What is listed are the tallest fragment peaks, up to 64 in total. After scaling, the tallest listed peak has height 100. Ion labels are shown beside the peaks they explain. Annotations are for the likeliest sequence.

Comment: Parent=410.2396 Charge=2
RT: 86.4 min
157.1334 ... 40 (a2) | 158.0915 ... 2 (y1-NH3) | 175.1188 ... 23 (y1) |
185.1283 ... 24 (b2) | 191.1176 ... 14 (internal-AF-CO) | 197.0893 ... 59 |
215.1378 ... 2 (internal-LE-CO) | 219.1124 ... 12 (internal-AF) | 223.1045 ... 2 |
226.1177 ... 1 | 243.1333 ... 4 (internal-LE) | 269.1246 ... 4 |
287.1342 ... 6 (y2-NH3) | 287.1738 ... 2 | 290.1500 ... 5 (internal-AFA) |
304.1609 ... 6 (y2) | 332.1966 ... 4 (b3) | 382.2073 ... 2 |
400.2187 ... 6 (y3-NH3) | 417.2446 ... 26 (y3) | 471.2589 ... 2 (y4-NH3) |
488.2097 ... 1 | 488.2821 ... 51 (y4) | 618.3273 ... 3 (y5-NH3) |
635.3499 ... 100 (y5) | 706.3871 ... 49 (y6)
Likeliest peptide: LAFALER
Confidence: confident
Modifications: none
Molecular formula: C38H62N10O10
Precursor mass error: -0.5 ppm
Bond coverage: 6 of 6
Source protein: Small ribosomal subunit protein uS3 (rps3p, R9T5I7)
Precursor neutral mass: 818.465 Da
Residues whose order the peaks leave open: none

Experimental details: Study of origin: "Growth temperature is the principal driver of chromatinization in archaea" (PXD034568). Sample conditions: organism: Methanomassiliicoccus luminyensis; strain: DSM 25720; material: cells; extract: whole cell extract; time: 10 days growth. Enzymatic digestion was performed using trypsin. Instrument: Q Exactive (fragmentation by HCD).